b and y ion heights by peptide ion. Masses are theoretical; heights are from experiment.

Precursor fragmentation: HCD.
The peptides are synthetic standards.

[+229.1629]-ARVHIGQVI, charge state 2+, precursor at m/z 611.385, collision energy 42
132.102	6 (y1)
231.170	11 (y2)
301.207	6 (b1)
347.222	39 (b4²⁺)
403.764	15 (b5²⁺)
432.274	66 (b6²⁺)
457.308	11 (b2)
496.304	100 (b7²⁺)
545.838	8 (b8²⁺)
556.377	7 (b3)
693.436	16 (b4)
863.541	16 (b6)
991.600	9 (b7)

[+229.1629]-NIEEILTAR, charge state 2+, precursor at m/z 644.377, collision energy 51
175.119	86 (y1)
246.156	17 (y2)
344.213	100 (b1)
347.204	8 (y3)
457.297	46 (b2)
460.288	6 (y4)
573.372	7 (y5)
586.340	75 (b3)
702.414	3 (y6)
715.382	60 (b4)
828.466	5 (b5)
831.457	2 (y7)

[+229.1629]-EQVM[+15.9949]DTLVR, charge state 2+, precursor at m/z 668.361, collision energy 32
175.119	55 (y1)
274.187	4 (y2)
359.213	25 (b1)
387.271	5 (y3)
487.271	16 (b2)
488.319	100 (y4)
586.340	20 (b3)
603.346	5 (y5)
733.375	4 (b4)
750.381	2 (y6)
848.402	25 (b5)
949.450	7 (b6)
977.508	4 (y8)
1062.534	7 (b7)
1161.602	7 (b8)

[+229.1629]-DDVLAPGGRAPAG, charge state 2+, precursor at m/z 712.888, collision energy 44
147.076	2 (y2)
244.129	30 (y3)
315.166	6 (y4)
345.197	24 (b1)
460.224	100 (b2)
471.267	1 (y5)
528.289	1 (y6)
555.809	5 (b9²⁺)
559.292	40 (b3)
585.310	2 (y7)
672.377	35 (b4)
682.363	15 (y8)
743.414	23 (b5)
753.400	6 (y9)
866.484	5 (y10)
954.509	2 (b8)
965.553	9 (y11)
1080.580	4 (y12)

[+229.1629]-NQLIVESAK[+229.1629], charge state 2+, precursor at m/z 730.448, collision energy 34
344.213	58 (b1)
376.276	36 (y1)
447.313	19 (y2)
472.272	100 (b2)
534.345	38 (y3)
585.356	86 (b3)
663.387	27 (y4)
698.440	57 (b4)
762.456	35 (y5)
797.508	23 (b5)
875.540	21 (y6)
926.551	17 (b6)
988.624	9 (y7)
1013.583	7 (b7)
1084.620	2 (b8)
1116.683	3 (y8)

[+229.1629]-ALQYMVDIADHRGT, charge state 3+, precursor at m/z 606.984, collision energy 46
235.627	1 (y4²⁺)
293.141	1 (y5²⁺)
301.207	28 (b1)
328.659	2 (y6²⁺)
333.188	6 (y3)
414.291	44 (b2)
470.247	65 (y4)
542.350	100 (b3)
585.274	5 (y5)
656.311	8 (y6)
705.413	34 (b4)
769.395	6 (y7)
836.454	6 (b5)
884.422	4 (y8)
983.490	2 (y9)
1050.549	2 (b7)

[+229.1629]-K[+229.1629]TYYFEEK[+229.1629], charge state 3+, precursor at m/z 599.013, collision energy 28
294.218	14 (b1²⁺)
344.742	23 (b2²⁺)
376.276	28 (y1)
391.218	4 (y4²⁺)
426.273	80 (b3²⁺)
505.318	36 (y2)
507.805	100 (b4²⁺)
581.339	63 (b5²⁺)
587.428	5 (b1)
634.361	45 (y3)
645.860	63 (b6²⁺)
710.382	26 (b7²⁺)
781.429	45 (y4)
851.539	4 (b3)
944.493	27 (y5)
1014.602	7 (b4)
1107.556	5 (y6)

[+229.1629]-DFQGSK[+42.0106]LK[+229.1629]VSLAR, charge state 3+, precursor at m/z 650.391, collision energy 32
175.119	100 (y1)
246.156	9 (y2)
345.197	58 (b1)
359.240	5 (y3)
446.272	16 (y4)
451.803	5 (y6²⁺)
492.266	13 (b2)
508.345	10 (y7²⁺)
545.341	13 (y5)
593.398	7 (y8²⁺)
620.324	19 (b3)
636.914	6 (y9²⁺)
665.424	31 (y10²⁺)
677.346	14 (b4)
702.916	53 (b8²⁺)
729.454	15 (y11²⁺)
752.450	28 (b9²⁺)
764.378	13 (b5)
795.966	22 (b10²⁺)
802.988	47 (y12²⁺)
852.508	23 (b11²⁺)
888.027	39 (b12²⁺)
934.483	7 (b6)

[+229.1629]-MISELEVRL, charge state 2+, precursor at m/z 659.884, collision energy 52
132.102	2 (y1)
288.203	13 (y2)
361.211	100 (b1)
387.271	34 (y3)
474.295	47 (b2)
516.314	22 (y4)
561.327	54 (b3)
629.398	5 (y5)
690.369	82 (b4)
758.441	1 (y6)
803.453	12 (b5)
845.473	7 (y7)
932.496	5 (b6)

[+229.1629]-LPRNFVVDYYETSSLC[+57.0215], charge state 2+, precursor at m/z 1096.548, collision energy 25
179.048	31 (y1)
292.133	30 (y2)
343.254	33 (b1)
379.165	10 (y3)
466.197	13 (y4)
567.244	16 (y5)
585.845	34 (b8²⁺)
667.377	3 (b9²⁺)
696.287	9 (y6)
748.909	9 (b10²⁺)
813.430	37 (b11²⁺)
859.350	8 (y7)
863.954	30 (b12²⁺)
907.470	27 (b13²⁺)
950.986	66 (b14²⁺)
956.588	10 (b6)
1007.528	100 (b15²⁺)
1022.414	24 (y8)
1055.656	19 (b7)
1170.683	45 (b8)
1333.747	7 (b9)
1496.810	7 (b10)
1625.853	4 (b11)

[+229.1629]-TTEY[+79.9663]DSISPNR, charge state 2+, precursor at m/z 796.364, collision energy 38
175.119	52 (y1)
289.162	5 (y2)
331.218	45 (b1)
386.215	61 (y3)
432.266	17 (b2)
473.247	57 (y4)
561.308	24 (b3)
586.331	10 (y5)
673.363	100 (y6)
804.338	8 (b4)
919.365	46 (b5)
1006.397	19 (b6)
1031.419	8 (y8)
1119.481	8 (b7)
1160.462	5 (y9)
1206.513	6 (b8)
1261.510	13 (y10)

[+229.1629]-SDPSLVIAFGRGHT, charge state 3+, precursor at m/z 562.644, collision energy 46
120.066	2 (y1)
257.124	7 (y2)
314.146	4 (y3)
317.202	8 (b1)
373.191	2 (y7²⁺)
432.229	100 (b2)
470.247	2 (y4)
527.268	13 (y5)
529.282	8 (b3)
616.314	73 (b4)
674.337	17 (y6)
729.398	54 (b5)
745.374	26 (y7)
828.466	14 (b6)
858.458	15 (y8)
957.526	2 (y9)

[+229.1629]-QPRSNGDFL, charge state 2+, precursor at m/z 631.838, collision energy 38
132.102	3 (y1)
279.170	7 (y2)
349.711	2 (b4²⁺)
358.229	30 (b1)
406.732	3 (b5²⁺)
435.243	2 (b6²⁺)
492.757	100 (b7²⁺)
566.291	5 (b8²⁺)
905.448	12 (y8)
984.506	4 (b7)

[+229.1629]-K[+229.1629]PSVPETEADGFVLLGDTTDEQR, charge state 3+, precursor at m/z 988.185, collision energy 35
175.119	20 (y1)
294.218	5 (b1²⁺)
303.178	17 (y2)
386.260	11 (b3²⁺)
432.220	22 (y3)
435.794	27 (b4²⁺)
517.741	2 (y9²⁺)
547.247	5 (y4)
548.842	23 (b6²⁺)
587.428	38 (b1)
599.366	18 (b7²⁺)
648.295	4 (y5)
663.887	47 (b8²⁺)
699.406	24 (b9²⁺)
749.342	37 (y6)
756.919	59 (b10²⁺)
771.513	7 (b3)
785.430	100 (b11²⁺)
858.964	51 (b12²⁺)
864.369	10 (y7)
870.581	37 (b4)
908.498	30 (b13²⁺)
921.391	67 (y8)
965.040	5 (b14²⁺)
1034.475	51 (y9)
1096.677	5 (b6)
1147.559	55 (y10)
1246.627	28 (y11)
1326.767	5 (b8)
1393.696	5 (y12)
1394.718	5 (b22²⁺)
1450.717	14 (y13)
1512.831	3 (b10)
1565.744	7 (y14)
1765.824	3 (y16)